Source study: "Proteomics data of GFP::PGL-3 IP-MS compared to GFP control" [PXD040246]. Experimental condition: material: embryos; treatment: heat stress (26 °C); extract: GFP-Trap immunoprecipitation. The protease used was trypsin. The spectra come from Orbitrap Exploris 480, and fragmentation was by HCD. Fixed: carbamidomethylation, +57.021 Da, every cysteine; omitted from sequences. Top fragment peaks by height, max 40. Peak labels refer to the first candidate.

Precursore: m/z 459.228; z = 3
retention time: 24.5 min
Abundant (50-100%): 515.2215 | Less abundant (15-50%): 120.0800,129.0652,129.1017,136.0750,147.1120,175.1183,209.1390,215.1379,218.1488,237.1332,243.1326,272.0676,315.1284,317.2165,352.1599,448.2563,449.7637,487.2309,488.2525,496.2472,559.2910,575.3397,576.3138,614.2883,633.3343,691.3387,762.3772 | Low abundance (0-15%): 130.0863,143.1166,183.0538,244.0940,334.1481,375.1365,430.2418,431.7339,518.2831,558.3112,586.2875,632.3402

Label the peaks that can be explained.
147.1120 y1+ +K | 218.1488 y2+ +A | 317.2165 y3+ +V | 448.2563 y4+ +M | 576.3138 y5+ +Q | 691.3387 y6+ +D | 762.3772 y7+ +A | 237.1332 b2+ +HV | 352.1599 b3+ +D | 515.2215 b4+ +Y | 614.2883 b5+ +V | 129.1017 y1-H2O+ | 130.0863 y1-NH3+ | 559.2910 y5-NH3+ | 334.1481 b3-H2O+ | 209.1390 a2+ | 487.2309 a4+ | 315.1284 internal-ADQ | 136.0750 Y immonium

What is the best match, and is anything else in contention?
HVDYVADQMVAK
Estimated confidence: 0.99

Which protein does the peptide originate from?
DNA topoisomerase 2 top-2 (top-2, Q23670), residues 359 to 370.